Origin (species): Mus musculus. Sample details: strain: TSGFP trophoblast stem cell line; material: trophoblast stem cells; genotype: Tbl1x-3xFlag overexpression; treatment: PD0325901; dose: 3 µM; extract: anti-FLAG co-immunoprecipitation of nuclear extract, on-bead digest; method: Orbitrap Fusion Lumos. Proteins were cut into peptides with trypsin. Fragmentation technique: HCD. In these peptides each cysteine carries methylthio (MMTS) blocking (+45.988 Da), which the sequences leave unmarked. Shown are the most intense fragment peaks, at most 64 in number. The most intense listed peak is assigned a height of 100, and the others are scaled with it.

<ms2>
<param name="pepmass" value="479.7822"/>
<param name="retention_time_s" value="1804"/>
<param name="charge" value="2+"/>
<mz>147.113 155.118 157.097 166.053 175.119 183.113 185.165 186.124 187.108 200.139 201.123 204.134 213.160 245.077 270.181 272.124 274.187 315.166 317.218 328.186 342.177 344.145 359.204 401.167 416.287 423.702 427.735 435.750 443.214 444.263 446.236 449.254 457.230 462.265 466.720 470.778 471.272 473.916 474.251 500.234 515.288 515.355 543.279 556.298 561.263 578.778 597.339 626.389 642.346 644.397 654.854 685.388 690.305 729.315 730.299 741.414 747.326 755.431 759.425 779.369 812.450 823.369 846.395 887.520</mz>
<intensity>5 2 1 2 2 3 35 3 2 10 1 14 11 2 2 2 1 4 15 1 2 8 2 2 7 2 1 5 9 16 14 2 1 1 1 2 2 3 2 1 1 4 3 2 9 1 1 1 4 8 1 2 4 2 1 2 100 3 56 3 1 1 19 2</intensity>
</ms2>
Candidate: AKDEVVLGK [99%]
Mods: none
Molecular formula: C42H75N11O14
Monoisotopic mass: 957.5495 Da
Precursor mass error: +0.4 ppm
Matched intensity: 44%
Backbone bonds with an ion: 8 of 8
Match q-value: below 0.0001
Protein match: Sal-like protein 4 (Sall4, Q8BX22)
Location: 378-386
Observed mass: 957.550 Da
Residues whose order the peaks leave open: none
Marked peaks: y1 147.11, b2-17 183.11, y2-18 186.12, y2-17 187.11, b2 200.14, y2 204.13, b3 315.17, y3 317.22, EVV internal 328.19, DEV internal 344.15, y4 416.29, y8-17^2 435.75, DEVV internal 443.21, y8^2 444.26, precursor-18^2 470.78, precursor-17^2 471.27, y5 515.36, b5 543.28, y6-18 626.39, b6 642.35, y6 644.40, y7-18 741.41, b7 755.43, y7 759.43, b8 812.45, y8 887.52
Another precursor seems to contribute: IVGEDSPSR, 2+, precursor 480.24. Ions: y1 175.12, b2 213.16, b3 270.18, y3 359.20, y4 446.24, y5 561.26, y6 690.31, y7 747.33, y8 846.40